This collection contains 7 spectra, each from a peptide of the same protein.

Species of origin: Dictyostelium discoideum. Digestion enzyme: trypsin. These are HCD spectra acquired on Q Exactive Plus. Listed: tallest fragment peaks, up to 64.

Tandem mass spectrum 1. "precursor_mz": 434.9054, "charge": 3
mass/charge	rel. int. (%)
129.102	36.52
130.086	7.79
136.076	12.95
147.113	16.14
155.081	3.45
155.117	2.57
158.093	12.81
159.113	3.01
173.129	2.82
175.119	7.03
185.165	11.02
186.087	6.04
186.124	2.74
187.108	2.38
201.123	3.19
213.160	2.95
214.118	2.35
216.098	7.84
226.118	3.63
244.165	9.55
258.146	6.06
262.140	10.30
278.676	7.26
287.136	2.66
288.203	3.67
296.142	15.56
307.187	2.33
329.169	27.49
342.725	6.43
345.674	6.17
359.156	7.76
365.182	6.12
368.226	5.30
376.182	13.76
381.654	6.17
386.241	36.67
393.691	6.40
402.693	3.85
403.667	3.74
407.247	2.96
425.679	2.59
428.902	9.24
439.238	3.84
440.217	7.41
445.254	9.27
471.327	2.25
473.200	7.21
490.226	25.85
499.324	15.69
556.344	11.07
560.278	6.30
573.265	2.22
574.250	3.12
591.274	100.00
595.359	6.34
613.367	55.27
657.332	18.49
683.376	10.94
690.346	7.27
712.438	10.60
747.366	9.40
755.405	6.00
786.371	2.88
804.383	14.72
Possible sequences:
  KSVAIGGVTNNDK: 99%
Fragment matches: y1-H2O (129.102); y1-NH3 (130.086); y1 (147.113); int. SV-CO (159.113); int. VT-CO (173.129); int. SV (187.108); int. VT (201.123); int. GGV (214.118); int. TN (216.098); int. SVA (258.146); y2 (262.140); b6++ (278.676); y5-H2O++ (287.136); y5++ (296.142); b7++ (307.187); y6++ (345.674); y3-NH3 (359.156); y7-H2O++ (365.182); b4-H2O (368.226); y3 (376.182); b4 (386.241); y8-H2O++ (393.691); y8++ (402.693); b9++ (407.247); prec-H2O+++ (428.902); a5 (471.327); y4-NH3 (473.200); y4 (490.226); b5 (499.324); b6 (556.344); y5-H2O (573.265); y5-NH3 (574.250); y5 (591.274); b7-H2O (595.359); b7 (613.367); y6 (690.346); b8 (712.438); y7 (747.366); y8-H2O (786.371); y8 (804.383)

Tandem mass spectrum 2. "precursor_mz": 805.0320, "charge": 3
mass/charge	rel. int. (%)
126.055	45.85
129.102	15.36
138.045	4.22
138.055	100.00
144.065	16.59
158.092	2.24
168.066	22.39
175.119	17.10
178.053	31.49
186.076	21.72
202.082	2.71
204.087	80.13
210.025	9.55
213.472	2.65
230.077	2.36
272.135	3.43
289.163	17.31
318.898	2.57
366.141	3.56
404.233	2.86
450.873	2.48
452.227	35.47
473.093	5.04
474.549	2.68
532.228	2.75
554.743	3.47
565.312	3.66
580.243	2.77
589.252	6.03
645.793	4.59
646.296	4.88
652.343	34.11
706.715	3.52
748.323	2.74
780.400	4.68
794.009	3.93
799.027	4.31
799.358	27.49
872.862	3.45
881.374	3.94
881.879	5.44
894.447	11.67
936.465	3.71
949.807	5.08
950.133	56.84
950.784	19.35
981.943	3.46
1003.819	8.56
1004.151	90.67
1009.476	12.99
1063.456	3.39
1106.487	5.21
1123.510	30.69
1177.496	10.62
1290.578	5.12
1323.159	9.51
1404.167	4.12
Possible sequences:
  KQFDDNNNSNINDNQSIYNR: 99%
Fragment matches: y1-NH3 (158.092); y1 (175.119); y2-NH3 (272.135); y2 (289.163); b3 (404.233); y3 (452.227); b9++ (532.228); y4 (565.312); b10-H2O++ (580.243); b10++ (589.252); b11++ (645.793); b11++ M+1 (646.296); y5 (652.343); b6 (748.323); y6 (780.400); prec-H2O+++ (799.027); prec-NH3+++ (799.358); b15-NH3++ (872.862); b15++ (881.374); y15-NH3++ (881.879); y7 (894.447); y8 (1009.476); b9 (1063.456); y9-NH3 (1106.487); y9 (1123.510); b10 (1177.496); b11 (1290.578)

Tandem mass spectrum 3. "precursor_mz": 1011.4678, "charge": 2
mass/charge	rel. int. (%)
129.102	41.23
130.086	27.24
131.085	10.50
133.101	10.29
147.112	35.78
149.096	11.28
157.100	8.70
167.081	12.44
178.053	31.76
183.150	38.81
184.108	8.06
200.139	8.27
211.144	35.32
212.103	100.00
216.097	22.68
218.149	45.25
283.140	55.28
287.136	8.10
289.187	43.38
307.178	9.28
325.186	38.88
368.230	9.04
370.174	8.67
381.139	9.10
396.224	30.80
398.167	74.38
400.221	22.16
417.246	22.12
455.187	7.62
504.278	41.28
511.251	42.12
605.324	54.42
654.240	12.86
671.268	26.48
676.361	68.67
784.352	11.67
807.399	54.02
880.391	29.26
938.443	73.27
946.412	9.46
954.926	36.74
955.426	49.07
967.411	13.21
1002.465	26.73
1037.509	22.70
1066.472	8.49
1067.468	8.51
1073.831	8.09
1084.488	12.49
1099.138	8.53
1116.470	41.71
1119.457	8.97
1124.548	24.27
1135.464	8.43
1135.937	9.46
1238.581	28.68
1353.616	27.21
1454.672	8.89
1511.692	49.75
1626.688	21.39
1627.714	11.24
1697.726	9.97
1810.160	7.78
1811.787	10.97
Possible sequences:
  LPNADGTDNSVMMATSQAAK: 99%
Fragment matches: y1-H2O (129.102); y1-NH3 (130.086); y1 (147.112); a2 (183.150); int. PN-CO (184.108); y2-H2O (200.139); b2 (211.144); int. PN (212.103); int. SQ (216.097); y2 (218.149); int. PNA (283.140); int. SQA (287.136); y3 (289.187); b3-H2O (307.178); b3 (325.186); a4 (368.230); b4 (396.224); int. PNAD (398.167); y4-NH3 (400.221); y4 (417.246); int. PNADG (455.187); y5 (504.278); b5 (511.251); y6 (605.324); y7 (676.361); b8 (784.352); y8 (807.399); b9-H2O (880.391); y9 (938.443); y19-NH3++ (946.412); y19++ (954.926); y19++ M+1 (955.426); b10-H2O (967.411); prec-H2O++ (1002.465); y10 (1037.509); b11-H2O (1066.472); b11-NH3 (1067.468); b11 (1084.488); y11 (1124.548); y12 (1238.581); y13 (1353.616); y14 (1454.672); y15 (1511.692); y16 (1626.688); y17 (1697.726); y18 (1811.787)

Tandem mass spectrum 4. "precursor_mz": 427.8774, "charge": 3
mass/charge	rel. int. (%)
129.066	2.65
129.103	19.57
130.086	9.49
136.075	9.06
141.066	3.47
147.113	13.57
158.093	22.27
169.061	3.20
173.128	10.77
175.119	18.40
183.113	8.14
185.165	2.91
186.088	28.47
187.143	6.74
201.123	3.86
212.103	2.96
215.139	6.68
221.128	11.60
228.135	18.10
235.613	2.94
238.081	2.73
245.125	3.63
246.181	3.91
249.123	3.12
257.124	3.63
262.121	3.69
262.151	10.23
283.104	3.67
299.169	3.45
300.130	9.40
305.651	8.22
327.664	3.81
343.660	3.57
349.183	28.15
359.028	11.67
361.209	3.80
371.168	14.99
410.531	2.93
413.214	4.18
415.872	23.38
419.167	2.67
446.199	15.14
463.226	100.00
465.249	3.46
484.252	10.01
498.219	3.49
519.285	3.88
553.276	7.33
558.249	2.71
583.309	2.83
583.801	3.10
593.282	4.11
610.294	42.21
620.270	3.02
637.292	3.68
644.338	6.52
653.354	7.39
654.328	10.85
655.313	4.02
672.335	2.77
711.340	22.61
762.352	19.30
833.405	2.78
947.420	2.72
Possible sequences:
  INANASTFNSSR: 99%
Fragment matches: y1-NH3 (158.093); y1 (175.119); int. NA (186.088); int. TF-CO (221.128); b2 (228.135); y2-NH3 (245.125); int. TF (249.123); int. ANA (257.124); int. FN (262.121); y2 (262.151); b3 (299.169); int. NAN (300.130); y5++ (305.651); y3 (349.183); int. NANA (371.168); b4 (413.214); y4-NH3 (446.199); y4 (463.226); b5 (484.252); b6-H2O (553.276); y5 (610.294); a7 (644.338); b7 (672.335); y6 (711.340)

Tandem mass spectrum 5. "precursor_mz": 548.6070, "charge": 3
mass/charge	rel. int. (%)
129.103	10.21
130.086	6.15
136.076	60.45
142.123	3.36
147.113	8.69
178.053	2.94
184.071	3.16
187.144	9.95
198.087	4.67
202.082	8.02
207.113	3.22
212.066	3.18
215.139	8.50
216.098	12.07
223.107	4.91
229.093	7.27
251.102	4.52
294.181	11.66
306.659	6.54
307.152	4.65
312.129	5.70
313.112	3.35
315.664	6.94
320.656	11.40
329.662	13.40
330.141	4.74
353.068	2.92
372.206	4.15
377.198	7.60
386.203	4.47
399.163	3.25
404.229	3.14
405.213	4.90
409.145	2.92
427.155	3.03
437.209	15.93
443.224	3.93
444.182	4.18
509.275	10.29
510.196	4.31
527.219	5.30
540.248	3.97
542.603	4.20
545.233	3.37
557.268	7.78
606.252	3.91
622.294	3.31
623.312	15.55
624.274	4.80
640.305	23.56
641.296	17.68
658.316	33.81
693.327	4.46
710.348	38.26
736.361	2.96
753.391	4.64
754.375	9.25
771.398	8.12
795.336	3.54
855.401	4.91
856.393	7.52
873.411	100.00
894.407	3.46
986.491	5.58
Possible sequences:
  ITNNNTIYSNSQFK: 99%
Fragment matches: y1-H2O (129.103); y1-NH3 (130.086); immonium Y (136.076); y1 (147.113); int. SN-H2O (184.071); a2 (187.144); int. TN-H2O (198.087); int. SN (202.082); b2 (215.139); int. TN (216.098); int. YS-CO (223.107); int. NN (229.093); int. YS (251.102); y2 (294.181); int. TNN-H2O (312.129); int. TNN (330.141); y3-H2O (404.229); y3-NH3 (405.213); y7++ (437.209); b4 (443.224); int. TNNN (444.182); y4 (509.275); prec-H2O+++ (542.603); b5 (557.268); y5 (623.312); b6-H2O (640.305); b6-NH3 (641.296); b6 (658.316); y6-NH3 (693.327); y6 (710.348); b7-H2O (753.391); b7-NH3 (754.375); b7 (771.398); y7-H2O (855.401); y7 (873.411); y8 (986.491)

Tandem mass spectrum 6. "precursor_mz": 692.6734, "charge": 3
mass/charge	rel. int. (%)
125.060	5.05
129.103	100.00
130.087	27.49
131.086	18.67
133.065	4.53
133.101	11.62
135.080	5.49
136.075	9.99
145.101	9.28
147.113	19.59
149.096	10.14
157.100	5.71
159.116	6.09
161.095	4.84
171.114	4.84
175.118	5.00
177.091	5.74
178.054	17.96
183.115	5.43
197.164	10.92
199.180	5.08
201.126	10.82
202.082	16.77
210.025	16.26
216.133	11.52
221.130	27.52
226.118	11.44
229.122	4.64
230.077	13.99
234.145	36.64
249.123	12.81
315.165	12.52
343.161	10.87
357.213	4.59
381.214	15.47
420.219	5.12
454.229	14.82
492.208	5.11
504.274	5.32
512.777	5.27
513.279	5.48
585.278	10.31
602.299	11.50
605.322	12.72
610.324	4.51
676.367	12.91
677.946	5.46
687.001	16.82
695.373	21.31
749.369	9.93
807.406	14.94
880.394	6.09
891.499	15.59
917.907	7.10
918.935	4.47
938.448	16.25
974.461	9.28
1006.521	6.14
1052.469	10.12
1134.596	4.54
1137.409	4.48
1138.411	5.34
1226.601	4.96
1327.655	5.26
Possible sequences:
  KLDNMFTSDSNKSNLFSK: 99%
Fragment matches: y1-H2O (129.103); y1-NH3 (130.087); y1 (147.113); y2-H2O (216.133); y2 (234.145); int. SNL (315.165); int. LDN (343.161); b3 (357.213); y3 (381.214); b4-NH3 (454.229); y9++ (512.777); y9++ M+1 (513.279); b5-NH3 (585.278); b5 (602.299); prec-NH3+++ (687.001); y6 (695.373); b6 (749.369); y16++ (917.907); y17++ (974.461); y9-H2O (1006.521); b9 (1052.469); y11 (1226.601); y12 (1327.655)

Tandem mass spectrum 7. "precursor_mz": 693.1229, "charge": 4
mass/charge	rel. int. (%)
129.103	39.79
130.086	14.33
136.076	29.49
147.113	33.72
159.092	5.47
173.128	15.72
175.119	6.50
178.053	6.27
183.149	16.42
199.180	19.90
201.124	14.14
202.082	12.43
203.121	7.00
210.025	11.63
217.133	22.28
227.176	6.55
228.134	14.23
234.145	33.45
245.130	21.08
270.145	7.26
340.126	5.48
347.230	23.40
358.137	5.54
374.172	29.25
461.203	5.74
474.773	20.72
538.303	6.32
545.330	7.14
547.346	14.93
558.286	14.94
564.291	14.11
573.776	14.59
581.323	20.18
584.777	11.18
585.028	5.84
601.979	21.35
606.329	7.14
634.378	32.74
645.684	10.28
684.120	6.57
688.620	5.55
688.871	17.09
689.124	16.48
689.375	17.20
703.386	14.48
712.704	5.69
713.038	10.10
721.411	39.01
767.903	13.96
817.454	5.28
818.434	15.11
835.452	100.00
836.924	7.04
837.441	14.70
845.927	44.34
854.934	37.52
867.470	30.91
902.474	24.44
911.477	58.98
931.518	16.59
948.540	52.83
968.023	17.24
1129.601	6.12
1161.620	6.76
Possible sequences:
  KKPISSTFNASPFESSIINSSSILSK: 99%
Fragment matches: b2++ (129.103); y1-NH3 (130.086); y1 (147.113); int. IS-CO (173.128); int. II-CO (199.180); int. IS (201.124); int. NS (202.082); int. PF-CO (217.133); int. II (227.176); int. IN (228.134); y2 (234.145); int. PF (245.130); y3 (347.230); int. PFE (374.172); int. SPFE (461.203); y9++ (474.773); y5 (547.346); b11++ (581.323); y6 (634.378); b18+++ (645.684); prec-H2O++++ (688.620); prec-NH3++++ (688.871); prec-NH3++++ M+1 (689.124); prec-NH3++++ M+2 (689.375); b13++ (703.386); b20+++ (712.704); b20+++ M+1 (713.038); y7 (721.411); b14++ (767.903); y8-H2O (817.454); y8-NH3 (818.434); y8 (835.452); b16-H2O++ (845.927); b16++ (854.934); b17-H2O++ (902.474); b17++ (911.477); y9-NH3 (931.518); y9 (948.540); b18++ (968.023); b11 (1161.620)

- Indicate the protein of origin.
  Nuclear pore complex protein DDB_G0274915 (DDB_G0274915, Q555D2).